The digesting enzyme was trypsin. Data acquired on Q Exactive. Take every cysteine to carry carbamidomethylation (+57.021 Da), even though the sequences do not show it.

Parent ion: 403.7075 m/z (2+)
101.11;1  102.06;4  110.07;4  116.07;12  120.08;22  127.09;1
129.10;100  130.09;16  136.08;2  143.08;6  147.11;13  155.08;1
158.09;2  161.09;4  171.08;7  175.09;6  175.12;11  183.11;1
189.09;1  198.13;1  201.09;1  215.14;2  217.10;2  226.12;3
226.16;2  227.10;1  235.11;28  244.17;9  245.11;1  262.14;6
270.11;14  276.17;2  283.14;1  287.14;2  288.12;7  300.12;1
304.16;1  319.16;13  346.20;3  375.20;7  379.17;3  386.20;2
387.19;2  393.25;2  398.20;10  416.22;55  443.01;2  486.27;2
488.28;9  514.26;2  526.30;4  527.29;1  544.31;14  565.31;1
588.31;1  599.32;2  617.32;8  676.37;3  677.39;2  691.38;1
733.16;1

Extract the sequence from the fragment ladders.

For precursor m/z 403.7075 and charge 2+: neutral mass 805.400 Da.

y series (read from the C-terminus; start 19.018, water plus a proton):
y1 147.11: +128.09 = K
y2 262.14: +115.03 = D
y3 319.16: +57.02 = G
y4 416.22: +97.06 = P
y5 544.31: +128.09 = K
y6 691.38: +147.07 = F
Going from the last y ion to the whole peptide (MH+): 115.03 = D

The sequence assigned to this spectrum is DFKPGDK, and its computed mass is 805.397 Da.

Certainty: 99%
Peak labels: 101.11 is imm K | 120.08 is imm F | 127.09 is PG-CO internal | 129.10 is y1-H2O+ | 130.09 is y1-NH3+ | 147.11 is y1+ | 155.08 is PG internal | 226.16 is KP internal | 235.11 is a2+ | 245.11 is y2-NH3+ | 262.14 is y2+ | 270.11 is PGD internal | 276.17 is FK internal | 319.16 is y3+ | 346.20 is y6++ | 398.20 is y4-H2O+ | 416.22 is y4+ | 526.30 is y5-H2O+ | 527.29 is y5-NH3+ | 544.31 is y5+ | 691.38 is y6+